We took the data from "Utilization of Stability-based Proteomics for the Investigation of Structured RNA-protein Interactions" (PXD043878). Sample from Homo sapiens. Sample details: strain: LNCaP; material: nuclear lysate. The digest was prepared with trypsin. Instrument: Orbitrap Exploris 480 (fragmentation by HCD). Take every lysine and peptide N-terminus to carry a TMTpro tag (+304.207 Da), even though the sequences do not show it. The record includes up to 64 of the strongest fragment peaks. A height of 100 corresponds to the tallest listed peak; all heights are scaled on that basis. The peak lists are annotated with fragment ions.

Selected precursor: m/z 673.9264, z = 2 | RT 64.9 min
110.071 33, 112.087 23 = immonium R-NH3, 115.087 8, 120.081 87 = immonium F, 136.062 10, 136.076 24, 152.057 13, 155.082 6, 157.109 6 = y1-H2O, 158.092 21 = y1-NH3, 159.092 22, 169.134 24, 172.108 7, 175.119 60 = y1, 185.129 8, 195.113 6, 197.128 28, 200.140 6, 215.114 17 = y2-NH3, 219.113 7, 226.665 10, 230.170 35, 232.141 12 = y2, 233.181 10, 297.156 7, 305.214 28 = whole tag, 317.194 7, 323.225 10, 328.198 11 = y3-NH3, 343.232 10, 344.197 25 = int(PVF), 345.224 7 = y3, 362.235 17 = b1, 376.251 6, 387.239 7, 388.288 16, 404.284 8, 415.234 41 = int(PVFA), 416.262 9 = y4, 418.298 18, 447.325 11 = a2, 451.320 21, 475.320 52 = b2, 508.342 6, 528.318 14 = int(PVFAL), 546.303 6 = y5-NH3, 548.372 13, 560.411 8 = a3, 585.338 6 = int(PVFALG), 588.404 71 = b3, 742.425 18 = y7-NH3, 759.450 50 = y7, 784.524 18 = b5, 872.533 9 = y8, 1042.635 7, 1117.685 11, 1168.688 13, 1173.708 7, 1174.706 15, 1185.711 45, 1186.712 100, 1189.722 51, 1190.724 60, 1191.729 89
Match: GLIPVFALGR - 0.99
Modified residues: only the fixed ones; Error: -1.8 ppm; Matched intensity: 44%; Bonds covered: 8 of 9; Protein: Cleavage and polyadenylation specificity factor subunit 3 (CPSF3, Q9UKF6); Residues: 236-245; Residues the ladder does not order: P4-V5